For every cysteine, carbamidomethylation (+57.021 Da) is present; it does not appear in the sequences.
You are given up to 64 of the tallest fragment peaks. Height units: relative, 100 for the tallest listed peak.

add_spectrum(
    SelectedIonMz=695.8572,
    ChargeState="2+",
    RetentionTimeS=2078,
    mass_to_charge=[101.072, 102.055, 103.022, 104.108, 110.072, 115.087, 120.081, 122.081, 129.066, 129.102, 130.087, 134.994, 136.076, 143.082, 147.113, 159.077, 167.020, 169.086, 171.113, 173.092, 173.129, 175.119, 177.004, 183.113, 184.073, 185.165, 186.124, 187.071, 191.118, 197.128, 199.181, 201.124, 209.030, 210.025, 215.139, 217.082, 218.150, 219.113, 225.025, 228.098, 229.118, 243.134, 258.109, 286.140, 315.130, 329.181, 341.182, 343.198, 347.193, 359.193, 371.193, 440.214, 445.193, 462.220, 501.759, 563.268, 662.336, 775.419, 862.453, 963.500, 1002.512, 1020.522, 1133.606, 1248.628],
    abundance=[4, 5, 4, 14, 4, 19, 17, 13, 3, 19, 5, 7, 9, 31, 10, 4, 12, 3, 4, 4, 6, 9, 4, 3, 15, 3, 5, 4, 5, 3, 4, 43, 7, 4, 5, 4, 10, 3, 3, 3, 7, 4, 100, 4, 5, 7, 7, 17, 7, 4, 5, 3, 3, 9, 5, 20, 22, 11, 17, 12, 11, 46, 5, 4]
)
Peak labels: [(147.113, "y1"), (218.150, "y2"), (347.193, "y3"), (462.220, "y4"), (563.268, "y5"), (662.336, "y6"), (775.419, "y7"), (862.453, "y8"), (963.500, "y9"), (1020.522, "y10"), (1133.606, "y11"), (1248.628, "y12"), (143.082, "b2"), (258.109, "b3"), (371.193, "b4"), (129.102, "y1-H2O"), (130.087, "y1-NH3"), (201.124, "y2-NH3"), (329.181, "y3-H2O"), (445.193, "y4-NH3"), (1002.512, "y10-H2O"), (501.759, "y10-H2O^2"), (115.087, "a2"), (343.198, "a4"), (159.077, "internal-GT"), (171.113, "internal-IG"), (187.071, "internal-AD"), (217.082, "internal-TD"), (229.118, "internal-DI"), (286.140, "internal-DIG"), (359.193, "internal-IGTS"), (102.055, "imm E")]
Candidates, best first: {"AADIGTSIVTDEAK": "99%"}
Theoretical neutral mass: 1389.6987 Da
Precursor mass error: +0.8 ppm
Share of listed intensity explained: 71%
Backbone bonds with an ion: 12 of 13
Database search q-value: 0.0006
Measured neutral mass: 1389.700 Da
Order not shown by the fragments: none

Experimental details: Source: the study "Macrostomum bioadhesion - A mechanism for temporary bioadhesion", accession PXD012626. The origin of the sample is Macrostomum lignano. The digest was prepared with trypsin. Instrument: Q Exactive; fragmentation: HCD.